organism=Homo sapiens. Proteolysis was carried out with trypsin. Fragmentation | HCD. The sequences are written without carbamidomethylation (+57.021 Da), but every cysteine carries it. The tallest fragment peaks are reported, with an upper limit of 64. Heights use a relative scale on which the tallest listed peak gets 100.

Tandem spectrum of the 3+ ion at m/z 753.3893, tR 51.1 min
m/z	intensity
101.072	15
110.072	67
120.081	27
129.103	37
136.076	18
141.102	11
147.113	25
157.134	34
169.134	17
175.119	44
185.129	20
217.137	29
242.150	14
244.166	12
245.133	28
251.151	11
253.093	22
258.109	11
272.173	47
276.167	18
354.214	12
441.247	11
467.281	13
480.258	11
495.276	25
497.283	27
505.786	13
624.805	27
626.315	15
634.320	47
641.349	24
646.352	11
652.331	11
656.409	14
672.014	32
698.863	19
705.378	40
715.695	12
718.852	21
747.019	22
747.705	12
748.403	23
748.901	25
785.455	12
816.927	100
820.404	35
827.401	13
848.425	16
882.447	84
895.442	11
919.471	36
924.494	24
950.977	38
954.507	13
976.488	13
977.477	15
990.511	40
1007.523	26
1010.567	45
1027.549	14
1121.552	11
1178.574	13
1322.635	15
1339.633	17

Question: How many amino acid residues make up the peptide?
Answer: The peptide has 19 residues.

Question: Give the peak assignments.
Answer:
mz,ion
175.119,y1 +R
656.409,y6
785.455,y7 +E
1010.567,y9 +PQ
505.786,y9++
641.349,y11++ +RD
698.863,y12++ +D
748.403,y13++ +V
816.927,y14++ +H
882.447,y15++ +M
950.977,y16++ +H
634.320,y16+++
1007.523,y17++ +L
672.014,y17+++
715.695,y18+++ +M
245.133,b2 +LM
495.276,b4 +LH
626.315,b5 +M
977.477,b8 +HVD
624.805,b10++ +RD
354.214,y3-NH3
217.137,a2
467.281,a4
251.151,int(LH)
258.109,int(QE)
101.072,Imm-Q
110.072,Imm-H
748.901,y13++ M+1

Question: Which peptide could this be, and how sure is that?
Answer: LMLHMHVDRDPQESVVPVR
Probability: 0.99